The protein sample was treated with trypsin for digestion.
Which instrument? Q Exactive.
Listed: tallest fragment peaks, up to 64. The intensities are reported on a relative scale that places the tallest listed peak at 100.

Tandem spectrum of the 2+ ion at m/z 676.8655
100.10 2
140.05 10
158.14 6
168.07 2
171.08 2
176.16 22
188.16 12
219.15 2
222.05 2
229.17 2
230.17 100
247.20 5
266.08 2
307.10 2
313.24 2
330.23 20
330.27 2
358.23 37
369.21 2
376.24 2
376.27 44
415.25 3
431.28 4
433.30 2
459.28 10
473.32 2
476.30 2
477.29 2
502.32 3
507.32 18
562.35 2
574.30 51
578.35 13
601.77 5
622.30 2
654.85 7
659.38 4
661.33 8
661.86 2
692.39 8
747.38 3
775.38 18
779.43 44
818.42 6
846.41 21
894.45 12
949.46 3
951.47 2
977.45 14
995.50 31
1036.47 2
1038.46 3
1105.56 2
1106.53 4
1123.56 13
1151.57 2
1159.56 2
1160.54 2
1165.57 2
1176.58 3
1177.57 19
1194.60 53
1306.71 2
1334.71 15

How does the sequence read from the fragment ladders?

The precursor sits at m/z 676.8655 with charge 2+, so the neutral mass is 1351.716 Da.

y series, C-terminal residue first, counted from water plus a proton (19.018):
y1 376.27: +357.25 = K(+229.16)
y2 507.32: +131.05 = M
y3 578.35: +71.03 = A
y4 692.39: +114.04 = N
y5 779.43: +87.04 = S
y6 894.45: +115.02 = D
y7 995.50: +101.05 = T
Mass difference, last y ion to MH+: 357.22 = Q with the terminal +229.16

b ions read from the N-terminal end; the starting point is a proton (1.007):
b1 358.23: +357.22 = Q with the terminal +229.16
b2 459.28: +101.05 = T
b3 574.30: +115.02 = D
b4 661.33: +87.03 = S
b5 775.38: +114.05 = N
b6 846.41: +71.03 = A
b7 977.45: +131.04 = M
From the last b ion to the whole peptide (MH+ - H2O): 357.26 = K(+229.16)

The peptide comes out as (+229.16)-QTDSNAMK(+229.16), calculated mass 1351.717 Da.

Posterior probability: 99%
Assignments:
m/z 230.17: cleaved tag
m/z 574.30: b(3)
m/z 376.27: y(1)
m/z 779.43: y(5)
m/z 358.23: b(1)
m/z 995.50: y(7)
m/z 846.41: b(6)
m/z 330.23: a(1)
m/z 507.32: y(2)
m/z 775.38: b(5)
m/z 977.45: b(7)
m/z 578.35: y(3)
m/z 894.45: y(6)
m/z 459.28: b(2)
m/z 692.39: y(4)
m/z 661.33: b(4)
m/z 818.42: a(6)
m/z 431.28: a(2)
m/z 747.38: a(5)
m/z 949.46: a(7)